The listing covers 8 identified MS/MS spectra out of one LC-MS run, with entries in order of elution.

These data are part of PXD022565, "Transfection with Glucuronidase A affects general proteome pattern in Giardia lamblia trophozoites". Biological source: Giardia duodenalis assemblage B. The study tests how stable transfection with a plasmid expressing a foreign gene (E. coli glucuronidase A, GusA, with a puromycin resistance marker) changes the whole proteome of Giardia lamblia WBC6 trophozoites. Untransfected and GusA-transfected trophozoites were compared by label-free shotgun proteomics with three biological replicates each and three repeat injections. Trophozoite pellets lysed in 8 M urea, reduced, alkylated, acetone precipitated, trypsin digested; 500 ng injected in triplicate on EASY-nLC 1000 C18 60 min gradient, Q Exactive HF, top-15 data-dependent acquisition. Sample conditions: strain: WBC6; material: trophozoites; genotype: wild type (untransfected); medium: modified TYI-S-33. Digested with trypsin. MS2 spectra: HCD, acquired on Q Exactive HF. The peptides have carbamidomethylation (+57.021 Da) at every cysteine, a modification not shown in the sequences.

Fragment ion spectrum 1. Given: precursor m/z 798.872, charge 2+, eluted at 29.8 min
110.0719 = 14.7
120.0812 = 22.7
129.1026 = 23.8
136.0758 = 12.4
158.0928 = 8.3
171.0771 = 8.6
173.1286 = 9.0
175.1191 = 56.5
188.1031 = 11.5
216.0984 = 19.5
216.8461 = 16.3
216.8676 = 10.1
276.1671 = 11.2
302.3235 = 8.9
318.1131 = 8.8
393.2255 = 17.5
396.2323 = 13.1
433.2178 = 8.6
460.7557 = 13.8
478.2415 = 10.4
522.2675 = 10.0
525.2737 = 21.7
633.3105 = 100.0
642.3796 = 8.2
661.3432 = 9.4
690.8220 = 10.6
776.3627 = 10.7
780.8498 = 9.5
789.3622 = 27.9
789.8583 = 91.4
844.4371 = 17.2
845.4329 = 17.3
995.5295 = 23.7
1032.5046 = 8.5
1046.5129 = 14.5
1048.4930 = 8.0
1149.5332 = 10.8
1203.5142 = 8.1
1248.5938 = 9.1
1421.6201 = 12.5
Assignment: NTDSEEELREAFR at M+1
Posterior probability: 0.99
Monoisotopic mass: 1594.7223 Da
Observed mass: 1595.729 Da (M+1 peak)
Annotation:
110.0719 = 14.7 <n/a>
120.0812 = 22.7 <immonium F>
129.1026 = 23.8 <n/a>
136.0758 = 12.4 <n/a>
158.0928 = 8.3 <y1-NH3+>
171.0771 = 8.6 <n/a>
173.1286 = 9.0 <n/a>
175.1191 = 56.5 <y1+>
188.1031 = 11.5 <a2+>
216.0984 = 19.5 <b2+>
216.8461 = 16.3 <n/a>
216.8676 = 10.1 <n/a>
276.1671 = 11.2 <n/a>
302.3235 = 8.9 <n/a>
318.1131 = 8.8 <n/a>
393.2255 = 17.5 <y3+>
396.2323 = 13.1 <y6++>
433.2178 = 8.6 <n/a>
460.7557 = 13.8 <y7++>
478.2415 = 10.4 <n/a>
522.2675 = 10.0 <y4+>
525.2737 = 21.7 <y8++>
633.3105 = 100.0 <y10++>
642.3796 = 8.2 <n/a>
661.3432 = 9.4 <y5-NH3+>
690.8220 = 10.6 <y11++>
776.3627 = 10.7 <n/a>
780.8498 = 9.5 <n/a>
789.3622 = 27.9 <prec-H2O++>
789.8583 = 91.4 <prec-NH3++>
844.4371 = 17.2 <n/a>
845.4329 = 17.3 <n/a>
995.5295 = 23.7 <n/a>
1032.5046 = 8.5 <y8-NH3+>
1046.5129 = 14.5 <n/a>
1048.4930 = 8.0 <n/a>
1149.5332 = 10.8 <n/a>
1203.5142 = 8.1 <b10+>
1248.5938 = 9.1 <y10-NH3+>
1421.6201 = 12.5 <b12+>

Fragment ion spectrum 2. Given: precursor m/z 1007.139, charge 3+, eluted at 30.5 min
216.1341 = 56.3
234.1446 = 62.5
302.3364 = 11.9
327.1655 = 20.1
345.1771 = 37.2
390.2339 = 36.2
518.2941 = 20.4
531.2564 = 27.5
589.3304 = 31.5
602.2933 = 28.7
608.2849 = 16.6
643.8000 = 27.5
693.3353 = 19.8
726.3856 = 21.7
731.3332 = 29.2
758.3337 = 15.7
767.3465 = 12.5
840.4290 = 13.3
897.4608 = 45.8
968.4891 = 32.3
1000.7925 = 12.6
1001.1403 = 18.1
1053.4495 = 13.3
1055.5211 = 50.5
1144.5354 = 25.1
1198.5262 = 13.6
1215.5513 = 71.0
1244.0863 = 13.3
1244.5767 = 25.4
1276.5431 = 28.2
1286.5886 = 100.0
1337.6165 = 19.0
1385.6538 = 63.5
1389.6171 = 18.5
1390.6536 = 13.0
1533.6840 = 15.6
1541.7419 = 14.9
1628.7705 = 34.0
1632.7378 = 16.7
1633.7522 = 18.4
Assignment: SKEWAESNNTEISGVVACSAGNHAQGVSK at M+2
Posterior probability: 0.99
Monoisotopic mass: 3016.3945 Da
Observed mass: 3018.395 Da (M+2 peak)
Annotation:
216.1341 = 56.3 <b2+>
234.1446 = 62.5 <y2+>
302.3364 = 11.9 <n/a>
327.1655 = 20.1 <b3-H2O+>
345.1771 = 37.2 <b3+>
390.2339 = 36.2 <y4+>
518.2941 = 20.4 <y5+>
531.2564 = 27.5 <b4+>
589.3304 = 31.5 <y6+>
602.2933 = 28.7 <b5+>
608.2849 = 16.6 <y12++>
643.8000 = 27.5 <y13++>
693.3353 = 19.8 <y14++>
726.3856 = 21.7 <y7+>
731.3332 = 29.2 <b6+>
758.3337 = 15.7 <b14-H2O++>
767.3465 = 12.5 <b14++>
840.4290 = 13.3 <y8+>
897.4608 = 45.8 <y9+>
968.4891 = 32.3 <y10+>
1000.7925 = 12.6 <prec-NH3+++>
1001.1403 = 18.1 <n/a>
1053.4495 = 13.3 <n/a>
1055.5211 = 50.5 <y11+>
1144.5354 = 25.1 <n/a>
1198.5262 = 13.6 <y12-NH3+>
1215.5513 = 71.0 <y12+>
1244.0863 = 13.3 <y25++>
1244.5767 = 25.4 <n/a>
1276.5431 = 28.2 <b11+>
1286.5886 = 100.0 <y13+>
1337.6165 = 19.0 <n/a>
1385.6538 = 63.5 <y14+>
1389.6171 = 18.5 <b12+>
1390.6536 = 13.0 <n/a>
1533.6840 = 15.6 <b14+>
1541.7419 = 14.9 <y16+>
1628.7705 = 34.0 <y17+>
1632.7378 = 16.7 <b15+>
1633.7522 = 18.4 <b15+ M+1>

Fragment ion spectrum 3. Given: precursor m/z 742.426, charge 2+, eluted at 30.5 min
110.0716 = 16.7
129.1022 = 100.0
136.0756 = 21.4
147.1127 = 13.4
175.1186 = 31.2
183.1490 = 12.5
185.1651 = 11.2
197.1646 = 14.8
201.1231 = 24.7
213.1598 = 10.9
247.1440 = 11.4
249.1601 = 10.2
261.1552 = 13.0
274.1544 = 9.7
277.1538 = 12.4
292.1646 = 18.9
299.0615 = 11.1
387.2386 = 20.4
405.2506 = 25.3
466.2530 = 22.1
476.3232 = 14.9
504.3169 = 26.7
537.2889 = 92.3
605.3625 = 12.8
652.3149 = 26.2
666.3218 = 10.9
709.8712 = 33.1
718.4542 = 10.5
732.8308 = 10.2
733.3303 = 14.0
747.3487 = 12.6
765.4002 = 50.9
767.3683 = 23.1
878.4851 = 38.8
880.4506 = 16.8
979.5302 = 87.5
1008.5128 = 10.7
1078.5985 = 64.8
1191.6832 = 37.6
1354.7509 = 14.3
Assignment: KYIVTIIDAPGHR at M+1
Posterior probability: 0.99
Monoisotopic mass: 1481.8354 Da
Observed mass: 1482.837 Da (M+1 peak)
Annotation:
110.0716 = 16.7 <immonium H>
129.1022 = 100.0 <n/a>
136.0756 = 21.4 <immonium Y>
147.1127 = 13.4 <n/a>
175.1186 = 31.2 <y1+>
183.1490 = 12.5 <n/a>
185.1651 = 11.2 <int(IV-CO)>
197.1646 = 14.8 <n/a>
201.1231 = 24.7 <int(VT)>
213.1598 = 10.9 <int(IV)>
247.1440 = 11.4 <n/a>
249.1601 = 10.2 <int(YI-CO)>
261.1552 = 13.0 <n/a>
274.1544 = 9.7 <b2-H2O+>
277.1538 = 12.4 <int(YI)>
292.1646 = 18.9 <b2+>
299.0615 = 11.1 <n/a>
387.2386 = 20.4 <b3-H2O+>
405.2506 = 25.3 <b3+>
466.2530 = 22.1 <y4+>
476.3232 = 14.9 <a4+>
504.3169 = 26.7 <b4+>
537.2889 = 92.3 <y5+>
605.3625 = 12.8 <b5+>
652.3149 = 26.2 <y6+>
666.3218 = 10.9 <n/a>
709.8712 = 33.1 <n/a>
718.4542 = 10.5 <b6+>
732.8308 = 10.2 <n/a>
733.3303 = 14.0 <n/a>
747.3487 = 12.6 <n/a>
765.4002 = 50.9 <y7+>
767.3683 = 23.1 <n/a>
878.4851 = 38.8 <y8+>
880.4506 = 16.8 <n/a>
979.5302 = 87.5 <y9+>
1008.5128 = 10.7 <n/a>
1078.5985 = 64.8 <y10+>
1191.6832 = 37.6 <y11+>
1354.7509 = 14.3 <y12+>

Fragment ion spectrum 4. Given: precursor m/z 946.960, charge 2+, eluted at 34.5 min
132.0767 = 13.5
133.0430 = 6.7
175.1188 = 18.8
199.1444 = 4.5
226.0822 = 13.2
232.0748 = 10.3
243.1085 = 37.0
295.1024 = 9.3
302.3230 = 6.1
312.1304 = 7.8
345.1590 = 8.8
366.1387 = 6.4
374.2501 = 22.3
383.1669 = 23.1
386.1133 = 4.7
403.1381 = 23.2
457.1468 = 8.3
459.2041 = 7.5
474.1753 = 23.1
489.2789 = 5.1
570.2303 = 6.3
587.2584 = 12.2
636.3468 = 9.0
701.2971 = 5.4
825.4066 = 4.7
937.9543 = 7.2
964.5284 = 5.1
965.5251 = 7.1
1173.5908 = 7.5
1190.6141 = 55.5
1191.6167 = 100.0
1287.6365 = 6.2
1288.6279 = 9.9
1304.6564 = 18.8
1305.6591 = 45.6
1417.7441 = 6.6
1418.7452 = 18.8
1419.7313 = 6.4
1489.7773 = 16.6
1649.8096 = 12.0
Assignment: NQCALNPENTIFDAKR at M+2
Posterior probability: 0.85
Also possible: NQCALN[+0.9840]PENTIFDAKR at M+1 (0.10)
Monoisotopic mass: 1889.9054 Da
Observed mass: 1891.905 Da (M+2 peak)
Annotation, taking the likeliest candidate:
132.0767 = 13.5 <n/a>
133.0430 = 6.7 <immonium C(cam)>
175.1188 = 18.8 <y1+>
199.1444 = 4.5 <n/a>
226.0822 = 13.2 <b2-NH3+>
232.0748 = 10.3 <int(CA)>
243.1085 = 37.0 <b2+>
295.1024 = 9.3 <n/a>
302.3230 = 6.1 <n/a>
312.1304 = 7.8 <n/a>
345.1590 = 8.8 <int(CAL)>
366.1387 = 6.4 <n/a>
374.2501 = 22.3 <y3+>
383.1669 = 23.1 <n/a>
386.1133 = 4.7 <b3-NH3+>
403.1381 = 23.2 <b3+>
457.1468 = 8.3 <b4-NH3+>
459.2041 = 7.5 <int(CALN)>
474.1753 = 23.1 <b4+>
489.2789 = 5.1 <y4+>
570.2303 = 6.3 <b5-NH3+>
587.2584 = 12.2 <b5+>
636.3468 = 9.0 <y5+>
701.2971 = 5.4 <b6+>
825.4066 = 4.7 <n/a>
937.9543 = 7.2 <n/a>
964.5284 = 5.1 <y8+>
965.5251 = 7.1 <y8+ M+1>
1173.5908 = 7.5 <y10-NH3+>
1190.6141 = 55.5 <y10+>
1191.6167 = 100.0 <y10+ M+1>
1287.6365 = 6.2 <y11-NH3+>
1288.6279 = 9.9 <n/a>
1304.6564 = 18.8 <y11+>
1305.6591 = 45.6 <y11+ M+1>
1417.7441 = 6.6 <y12+>
1418.7452 = 18.8 <y12+ M+1>
1419.7313 = 6.4 <n/a>
1489.7773 = 16.6 <n/a>
1649.8096 = 12.0 <n/a>

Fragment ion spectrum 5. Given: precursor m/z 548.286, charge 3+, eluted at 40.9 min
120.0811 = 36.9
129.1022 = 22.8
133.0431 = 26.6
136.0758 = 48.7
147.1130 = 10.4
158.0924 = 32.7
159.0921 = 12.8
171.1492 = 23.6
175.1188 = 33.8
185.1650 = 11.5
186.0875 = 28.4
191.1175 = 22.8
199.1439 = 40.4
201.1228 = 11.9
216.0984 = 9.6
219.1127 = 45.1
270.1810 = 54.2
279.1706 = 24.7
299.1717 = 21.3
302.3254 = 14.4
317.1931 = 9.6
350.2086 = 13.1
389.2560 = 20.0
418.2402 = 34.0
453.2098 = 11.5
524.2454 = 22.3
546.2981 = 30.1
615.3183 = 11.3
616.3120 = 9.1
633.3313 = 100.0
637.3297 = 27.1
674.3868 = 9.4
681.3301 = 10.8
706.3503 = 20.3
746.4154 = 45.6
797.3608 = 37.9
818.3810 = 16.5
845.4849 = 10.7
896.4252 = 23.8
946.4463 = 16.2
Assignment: SLHDALCVLSQTAAR at M+1
Posterior probability: 0.99
Monoisotopic mass: 1640.8304 Da
Observed mass: 1641.836 Da (M+1 peak)
Annotation:
120.0811 = 36.9 <n/a>
129.1022 = 22.8 <n/a>
133.0431 = 26.6 <immonium C(cam)>
136.0758 = 48.7 <n/a>
147.1130 = 10.4 <n/a>
158.0924 = 32.7 <y1-NH3+>
159.0921 = 12.8 <n/a>
171.1492 = 23.6 <n/a>
175.1188 = 33.8 <y1+>
185.1650 = 11.5 <n/a>
186.0875 = 28.4 <n/a>
191.1175 = 22.8 <n/a>
199.1439 = 40.4 <n/a>
201.1228 = 11.9 <b2+>
216.0984 = 9.6 <int(SQ)>
219.1127 = 45.1 <n/a>
270.1810 = 54.2 <n/a>
279.1706 = 24.7 <n/a>
299.1717 = 21.3 <n/a>
302.3254 = 14.4 <n/a>
317.1931 = 9.6 <y3+>
350.2086 = 13.1 <n/a>
389.2560 = 20.0 <n/a>
418.2402 = 34.0 <y4+>
453.2098 = 11.5 <b4+>
524.2454 = 22.3 <b5+>
546.2981 = 30.1 <y5+>
615.3183 = 11.3 <y6-H2O+>
616.3120 = 9.1 <n/a>
633.3313 = 100.0 <y6+>
637.3297 = 27.1 <b6+>
674.3868 = 9.4 <n/a>
681.3301 = 10.8 <n/a>
706.3503 = 20.3 <n/a>
746.4154 = 45.6 <y7+>
797.3608 = 37.9 <b7+>
818.3810 = 16.5 <n/a>
845.4849 = 10.7 <y8+>
896.4252 = 23.8 <b8+>
946.4463 = 16.2 <n/a>

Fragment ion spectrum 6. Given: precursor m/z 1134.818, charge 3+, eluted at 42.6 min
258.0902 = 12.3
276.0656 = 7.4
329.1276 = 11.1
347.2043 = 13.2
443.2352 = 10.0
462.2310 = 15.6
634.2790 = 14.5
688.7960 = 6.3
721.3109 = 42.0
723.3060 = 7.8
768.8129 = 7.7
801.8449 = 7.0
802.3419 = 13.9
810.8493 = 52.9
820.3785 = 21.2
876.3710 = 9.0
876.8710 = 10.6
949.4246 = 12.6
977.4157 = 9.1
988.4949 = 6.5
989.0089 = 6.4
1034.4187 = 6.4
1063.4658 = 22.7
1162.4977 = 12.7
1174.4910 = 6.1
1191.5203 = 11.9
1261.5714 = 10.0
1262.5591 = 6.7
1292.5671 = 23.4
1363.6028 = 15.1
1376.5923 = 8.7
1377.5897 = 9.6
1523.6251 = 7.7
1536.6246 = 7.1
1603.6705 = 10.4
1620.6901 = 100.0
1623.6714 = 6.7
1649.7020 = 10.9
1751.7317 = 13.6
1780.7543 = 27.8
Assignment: KPWECFEGQVDCIMPCATQNEVSGDDATR at M+2
Posterior probability: 0.99
Monoisotopic mass: 3399.4264 Da
Observed mass: 3401.432 Da (M+2 peak)
Annotation:
258.0902 = 12.3 <int(PC)>
276.0656 = 7.4 <int(DC)>
329.1276 = 11.1 <int(PCA)>
347.2043 = 13.2 <y3+>
443.2352 = 10.0 <n/a>
462.2310 = 15.6 <y4+>
634.2790 = 14.5 <y6+>
688.7960 = 6.3 <b11++>
721.3109 = 42.0 <y7+>
723.3060 = 7.8 <n/a>
768.8129 = 7.7 <b12++>
801.8449 = 7.0 <y15-H2O++>
802.3419 = 13.9 <y15-NH3++>
810.8493 = 52.9 <y15++>
820.3785 = 21.2 <y8+>
876.3710 = 9.0 <y16++>
876.8710 = 10.6 <y16++ M+1>
949.4246 = 12.6 <y9+>
977.4157 = 9.1 <b7+>
988.4949 = 6.5 <n/a>
989.0089 = 6.4 <n/a>
1034.4187 = 6.4 <n/a>
1063.4658 = 22.7 <y10+>
1162.4977 = 12.7 <b9+>
1174.4910 = 6.1 <y11-NH3+>
1191.5203 = 11.9 <y11+>
1261.5714 = 10.0 <b10+>
1262.5591 = 6.7 <n/a>
1292.5671 = 23.4 <y12+>
1363.6028 = 15.1 <y13+>
1376.5923 = 8.7 <b11+>
1377.5897 = 9.6 <b11+ M+1>
1523.6251 = 7.7 <y14+>
1536.6246 = 7.1 <b12+>
1603.6705 = 10.4 <y15-NH3+>
1620.6901 = 100.0 <y15+>
1623.6714 = 6.7 <n/a>
1649.7020 = 10.9 <b13+>
1751.7317 = 13.6 <y16+>
1780.7543 = 27.8 <b14+>

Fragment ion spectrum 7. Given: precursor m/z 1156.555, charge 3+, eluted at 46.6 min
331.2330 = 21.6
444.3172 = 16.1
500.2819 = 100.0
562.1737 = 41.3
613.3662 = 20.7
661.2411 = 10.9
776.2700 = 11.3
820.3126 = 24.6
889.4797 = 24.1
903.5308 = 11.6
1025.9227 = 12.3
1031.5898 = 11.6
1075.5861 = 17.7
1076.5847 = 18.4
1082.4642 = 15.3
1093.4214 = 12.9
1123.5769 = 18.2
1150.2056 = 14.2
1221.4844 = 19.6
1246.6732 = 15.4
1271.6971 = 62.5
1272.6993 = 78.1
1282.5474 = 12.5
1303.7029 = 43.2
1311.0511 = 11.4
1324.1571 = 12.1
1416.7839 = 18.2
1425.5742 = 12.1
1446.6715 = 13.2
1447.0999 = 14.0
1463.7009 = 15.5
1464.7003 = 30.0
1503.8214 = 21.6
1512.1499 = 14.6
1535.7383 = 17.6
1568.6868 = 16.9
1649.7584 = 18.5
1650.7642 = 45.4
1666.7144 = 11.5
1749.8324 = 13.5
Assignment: KESEACDCLQGFQICHSLGGGTGAGMGTLLIAK at M+1
Posterior probability: 0.90
Monoisotopic mass: 3465.6149 Da
Observed mass: 3466.643 Da (M+1 peak)
Annotation:
331.2330 = 21.6 <y3+>
444.3172 = 16.1 <y4+>
500.2819 = 100.0 <n/a>
562.1737 = 41.3 <n/a>
613.3662 = 20.7 <n/a>
661.2411 = 10.9 <n/a>
776.2700 = 11.3 <n/a>
820.3126 = 24.6 <b7+>
889.4797 = 24.1 <n/a>
903.5308 = 11.6 <y9+>
1025.9227 = 12.3 <b17++>
1031.5898 = 11.6 <y11+>
1075.5861 = 17.7 <n/a>
1076.5847 = 18.4 <n/a>
1082.4642 = 15.3 <b18++>
1093.4214 = 12.9 <b9+>
1123.5769 = 18.2 <y23++>
1150.2056 = 14.2 <prec-H2O+++>
1221.4844 = 19.6 <b10+>
1246.6732 = 15.4 <y14+>
1271.6971 = 62.5 <n/a>
1272.6993 = 78.1 <n/a>
1282.5474 = 12.5 <b24++>
1303.7029 = 43.2 <y15+>
1311.0511 = 11.4 <b25++>
1324.1571 = 12.1 <y26++>
1416.7839 = 18.2 <y16+>
1425.5742 = 12.1 <b12+>
1446.6715 = 13.2 <n/a>
1447.0999 = 14.0 <b28-NH3++>
1463.7009 = 15.5 <n/a>
1464.7003 = 30.0 <n/a>
1503.8214 = 21.6 <y17+>
1512.1499 = 14.6 <b29++>
1535.7383 = 17.6 <n/a>
1568.6868 = 16.9 <b30++>
1649.7584 = 18.5 <n/a>
1650.7642 = 45.4 <n/a>
1666.7144 = 11.5 <b14+>
1749.8324 = 13.5 <n/a>

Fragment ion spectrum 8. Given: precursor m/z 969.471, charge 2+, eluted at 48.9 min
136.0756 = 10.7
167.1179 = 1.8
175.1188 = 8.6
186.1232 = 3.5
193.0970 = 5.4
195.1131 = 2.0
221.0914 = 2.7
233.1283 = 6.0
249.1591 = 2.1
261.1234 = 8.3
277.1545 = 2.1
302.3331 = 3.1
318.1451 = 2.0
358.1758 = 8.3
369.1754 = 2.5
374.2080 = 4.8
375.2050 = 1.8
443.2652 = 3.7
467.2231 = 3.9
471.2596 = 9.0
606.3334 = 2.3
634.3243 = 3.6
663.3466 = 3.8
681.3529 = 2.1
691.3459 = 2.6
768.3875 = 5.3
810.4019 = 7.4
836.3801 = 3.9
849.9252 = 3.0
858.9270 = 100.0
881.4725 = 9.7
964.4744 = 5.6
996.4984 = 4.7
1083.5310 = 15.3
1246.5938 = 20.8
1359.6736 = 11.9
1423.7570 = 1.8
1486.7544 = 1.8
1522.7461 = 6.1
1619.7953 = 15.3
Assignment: GYPPYLYSDLSTIYER at M+1
Posterior probability: 0.99
Monoisotopic mass: 1935.9254 Da
Observed mass: 1936.927 Da (M+1 peak)
Annotation:
136.0756 = 10.7 <immonium Y>
167.1179 = 1.8 <int(PP-CO)>
175.1188 = 8.6 <y1+>
186.1232 = 3.5 <n/a>
193.0970 = 5.4 <a2+>
195.1131 = 2.0 <int(PP)>
221.0914 = 2.7 <b2+>
233.1283 = 6.0 <int(YP-CO)>
249.1591 = 2.1 <int(YL-CO)>
261.1234 = 8.3 <int(YP)>
277.1545 = 2.1 <int(YL)>
302.3331 = 3.1 <n/a>
318.1451 = 2.0 <b3+>
358.1758 = 8.3 <int(YPP)>
369.1754 = 2.5 <n/a>
374.2080 = 4.8 <int(PYL)>
375.2050 = 1.8 <n/a>
443.2652 = 3.7 <n/a>
467.2231 = 3.9 <y3+>
471.2596 = 9.0 <int(PPYL)>
606.3334 = 2.3 <n/a>
634.3243 = 3.6 <int(PPYLY)>
663.3466 = 3.8 <y5-H2O+>
681.3529 = 2.1 <y5+>
691.3459 = 2.6 <b6+>
768.3875 = 5.3 <y6+>
810.4019 = 7.4 <y13++>
836.3801 = 3.9 <n/a>
849.9252 = 3.0 <y14-H2O++>
858.9270 = 100.0 <y14++>
881.4725 = 9.7 <y7+>
964.4744 = 5.6 <n/a>
996.4984 = 4.7 <y8+>
1083.5310 = 15.3 <y9+>
1246.5938 = 20.8 <y10+>
1359.6736 = 11.9 <y11+>
1423.7570 = 1.8 <n/a>
1486.7544 = 1.8 <n/a>
1522.7461 = 6.1 <y12+>
1619.7953 = 15.3 <y13+>